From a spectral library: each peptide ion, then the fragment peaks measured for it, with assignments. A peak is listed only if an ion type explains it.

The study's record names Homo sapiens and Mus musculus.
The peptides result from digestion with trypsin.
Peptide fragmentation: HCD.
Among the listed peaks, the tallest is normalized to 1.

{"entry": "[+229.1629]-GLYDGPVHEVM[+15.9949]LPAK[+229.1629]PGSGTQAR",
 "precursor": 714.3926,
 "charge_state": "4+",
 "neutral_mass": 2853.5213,
 "data": [[110.0709,0.82,"imm(H)"],[175.1185,0.18,"y1"],[230.1698,1.00,"intact tag"],[239.1134,0.11,"internal HE-CO"],[249.0975,0.09,"internal HE-H2O"],[267.1085,0.29,"internal HE"],[287.1915,0.10,"b1"],[348.1672,0.11,"internal VHE-H2O"],[366.1776,0.08,"internal VHE"],[372.2810,0.11,"a2"],[400.2754,0.21,"b2"],[526.3547,0.13,"internal PAK[+229.1629]"],[534.7869,0.30,"b8++"],[563.3367,0.16,"b3"],[599.3081,0.30,"b9++"],[599.8108,0.30,"b9++ M+1"],[649.8716,0.74,"y11++"],[650.3737,0.81,"a4"],[678.3658,0.75,"b4"],[706.4084,0.21,"y12++"],[706.9118,0.22,"y12++ M+1"],[735.3875,0.70,"b5"],[773.3895,0.49,"y8"],[832.4415,0.15,"b6"],[903.5126,0.38,"a7"],[931.5085,0.57,"b7"],[1298.7391,0.16,"y11"],[1299.7374,0.19,"y11 M+1"]]}
Confidence: 90%